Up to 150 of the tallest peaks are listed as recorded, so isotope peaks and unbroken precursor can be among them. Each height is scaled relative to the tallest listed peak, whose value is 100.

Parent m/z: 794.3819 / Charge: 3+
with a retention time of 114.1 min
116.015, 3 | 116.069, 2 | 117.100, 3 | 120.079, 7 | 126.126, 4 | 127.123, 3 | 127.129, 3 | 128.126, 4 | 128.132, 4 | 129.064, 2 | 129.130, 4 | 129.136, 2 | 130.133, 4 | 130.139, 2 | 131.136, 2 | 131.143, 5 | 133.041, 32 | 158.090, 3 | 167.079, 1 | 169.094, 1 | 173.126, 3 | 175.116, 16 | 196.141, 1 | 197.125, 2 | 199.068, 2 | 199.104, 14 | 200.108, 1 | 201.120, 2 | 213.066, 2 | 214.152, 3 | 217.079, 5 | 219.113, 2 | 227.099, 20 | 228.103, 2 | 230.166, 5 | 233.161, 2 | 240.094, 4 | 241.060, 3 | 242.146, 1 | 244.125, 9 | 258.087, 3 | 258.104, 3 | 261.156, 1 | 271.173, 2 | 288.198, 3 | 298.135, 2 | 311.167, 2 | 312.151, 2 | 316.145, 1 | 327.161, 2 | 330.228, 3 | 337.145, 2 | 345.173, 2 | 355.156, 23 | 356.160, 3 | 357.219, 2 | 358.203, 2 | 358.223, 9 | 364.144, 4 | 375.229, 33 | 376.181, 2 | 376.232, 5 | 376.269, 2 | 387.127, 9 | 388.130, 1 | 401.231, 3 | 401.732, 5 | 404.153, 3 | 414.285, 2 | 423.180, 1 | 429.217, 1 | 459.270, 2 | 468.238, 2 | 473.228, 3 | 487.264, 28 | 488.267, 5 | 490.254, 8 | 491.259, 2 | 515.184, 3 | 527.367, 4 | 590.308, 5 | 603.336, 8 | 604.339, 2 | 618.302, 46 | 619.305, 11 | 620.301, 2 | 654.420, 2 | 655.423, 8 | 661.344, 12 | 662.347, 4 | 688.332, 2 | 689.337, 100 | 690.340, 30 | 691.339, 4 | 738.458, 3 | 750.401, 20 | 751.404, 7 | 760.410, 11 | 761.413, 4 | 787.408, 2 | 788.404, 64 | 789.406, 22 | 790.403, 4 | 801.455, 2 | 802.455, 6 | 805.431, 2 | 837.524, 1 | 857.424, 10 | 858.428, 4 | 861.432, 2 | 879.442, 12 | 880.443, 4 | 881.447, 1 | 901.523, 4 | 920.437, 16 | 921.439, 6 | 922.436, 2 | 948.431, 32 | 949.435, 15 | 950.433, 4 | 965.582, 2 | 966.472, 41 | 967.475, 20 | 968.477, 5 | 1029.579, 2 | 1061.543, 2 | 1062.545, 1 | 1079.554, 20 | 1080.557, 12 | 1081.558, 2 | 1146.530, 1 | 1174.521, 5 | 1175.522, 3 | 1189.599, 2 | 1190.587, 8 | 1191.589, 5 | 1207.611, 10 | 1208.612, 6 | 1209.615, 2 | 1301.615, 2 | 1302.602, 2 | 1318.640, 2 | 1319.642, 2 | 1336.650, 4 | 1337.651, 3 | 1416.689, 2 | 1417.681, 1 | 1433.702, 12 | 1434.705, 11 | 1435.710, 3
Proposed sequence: [TMT6plex]-QEMAVC[Carbamidomethyl]PEQLSEFLDSLR, probability 0.99
Modifications: a TMT 6/10/11-plex tag on the N-terminus and carbamidomethylation on C6
Error: -15.4 ppm
Cleavages seen: 17 of 17
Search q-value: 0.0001
Source protein: N-terminal EF-hand calcium-binding protein 2 (Necab2, Q91ZP9)
Fragment ions: y1 +R (175.116), y2 +L (288.198), y3 +S (375.229), y4 +D (490.254), y5 +L (603.336), y6 +F (750.401), y7 +E (879.442), y8 +S (966.472), y9 +L (1079.554), y10 +Q (1207.611), y11 +E (1336.650), y12 +P (1433.702), b1 +[TMT6plex]-Q (358.223), b2 +E (487.264), b3 +M (618.302), b4 +A (689.337), b5 +V (788.404), b6 +C[Carbamidomethyl] (948.431), b8 +PE (1174.521), y1-NH3 (158.090), y2-NH3 (271.173), y3-H2O (357.219), y3-NH3 (358.203), y4-NH3 (473.228), y7-H2O (861.432), y9-H2O (1061.543), y10-H2O (1189.599), y10-NH3 (1190.587), y11-H2O (1318.640), y12-NH3 (1416.689), a1 (330.228), a2 (459.270), a3 (590.308), a4 (661.344), a5 (760.410), a6 (920.437), a8 (1146.530), int(LS-CO) (173.126), int(SE-H2O) (199.068), int(PE-CO) (199.104), int(LS) (201.120), int(QL-CO) (214.152), int(SE) (217.079), int(PE) (227.099), int(FL-CO) (233.161), int(EQ-H2O) (240.094), int(QL) (242.146), int(C[Carbamidomethyl]P) (258.087), int(EQ) (258.104), int(FL) (261.156), int(LDS-H2O) (298.135), int(LDS) (316.145), int(PEQ-H2O) (337.145), int(PEQ) (355.156), int(SEF) (364.144), int(FLD) (376.181), int(C[Carbamidomethyl]PE) (387.127), int(PEQL) (468.238), int(C[Carbamidomethyl]PEQ) (515.184), immonium F (120.079), immonium C(cam) (133.041), intact tag (230.166), tag reporter (126.126), tag reporter (127.123), tag reporter (127.129), tag reporter (128.126), tag reporter (128.132), tag reporter (129.130), tag reporter (129.136), tag reporter (130.133), tag reporter (130.139), tag reporter (131.136), tag reporter (131.143), int(PE-CO) isotope (200.108), int(PE) isotope (228.103), int(PEQ) isotope (356.160), y3 isotope (376.232), int(C[Carbamidomethyl]PE) isotope (388.130), b2 isotope (488.267), y4 isotope (491.259), y5 isotope (604.339), b3 isotope (619.305), a4 isotope (662.347), b4 isotope (690.340), b4 2nd isotope (691.339), y6 isotope (751.404), a5 isotope (761.413), b5 isotope (789.406), b5 2nd isotope (790.403), y7 isotope (880.443), y7 2nd isotope (881.447), a6 isotope (921.439), a6 2nd isotope (922.436), b6 isotope (949.435), b6 2nd isotope (950.433), y8 isotope (967.475), y8 2nd isotope (968.477), y9-H2O isotope (1062.545), y9 isotope (1080.557), y9 2nd isotope (1081.558), b8 isotope (1175.522), y10-NH3 isotope (1191.589), y10 isotope (1208.612), y10 2nd isotope (1209.615), y11-H2O isotope (1319.642), y11 isotope (1337.651), y12-NH3 isotope (1417.681), y12 isotope (1434.705), y12 2nd isotope (1435.710)

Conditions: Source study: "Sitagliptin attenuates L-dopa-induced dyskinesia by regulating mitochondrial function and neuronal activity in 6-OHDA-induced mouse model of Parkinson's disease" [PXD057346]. The origin of the sample is Mus musculus. For digestion, trypsin was used. The peptide ions were fragmented by HCD; the mass spectrometer was Orbitrap Exploris 240.